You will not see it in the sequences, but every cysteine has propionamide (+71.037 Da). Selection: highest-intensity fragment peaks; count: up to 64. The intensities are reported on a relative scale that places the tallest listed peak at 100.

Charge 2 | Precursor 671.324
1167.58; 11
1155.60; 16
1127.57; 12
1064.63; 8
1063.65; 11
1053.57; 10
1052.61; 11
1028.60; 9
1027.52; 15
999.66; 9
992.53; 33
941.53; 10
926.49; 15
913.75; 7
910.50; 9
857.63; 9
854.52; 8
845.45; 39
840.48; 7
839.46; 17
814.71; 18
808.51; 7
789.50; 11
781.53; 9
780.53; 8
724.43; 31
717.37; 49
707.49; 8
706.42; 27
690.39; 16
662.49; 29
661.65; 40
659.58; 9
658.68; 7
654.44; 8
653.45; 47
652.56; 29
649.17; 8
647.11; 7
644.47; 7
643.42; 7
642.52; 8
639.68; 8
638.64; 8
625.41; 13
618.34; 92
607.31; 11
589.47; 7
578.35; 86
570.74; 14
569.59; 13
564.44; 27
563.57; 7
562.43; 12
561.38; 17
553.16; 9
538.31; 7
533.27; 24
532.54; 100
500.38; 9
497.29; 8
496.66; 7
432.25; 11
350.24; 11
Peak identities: {"350.24": "b(3)", "432.25": "y(3)", "497.29": "b(4)", "561.38": "y(4)", "578.35": "y(9)²⁺", "607.31": "b(5)-H2O", "618.34": "y(5)", "625.41": "b(5)", "706.42": "b(6)-H2O", "717.37": "y(6)", "724.43": "b(6)", "781.53": "b(7)", "845.45": "y(7)", "910.50": "b(8)", "992.53": "y(8)", "1155.60": "y(9)", "1167.58": "b(10)"}
Candidate peptides:
1. SVYFQVGEQER (0.99)
Modified residues: none | Formula: C59H88N16O20 | Monoisotopic mass: 1340.6361 Da | Share of listed intensity explained: 41% | Cleavages seen: 8 of 10 | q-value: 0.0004 | Order not fixed by the main ion series: S1-V2, Q9-E10

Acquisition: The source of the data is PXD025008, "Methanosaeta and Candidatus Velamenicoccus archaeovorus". The sample: run type: fraction series; organism: Methanosaeta and Candidatus Velamenicoccus archaeovorus (enrichment culture); material: cells; medium: methanogenic medium with limonene as carbon source; fraction: gel slice 10. Protein cleavage by trypsin. MS instrument: LTQ Orbitrap Velos | fragmentation: CID. Expect fragment mass errors of up to 0.5 m/z.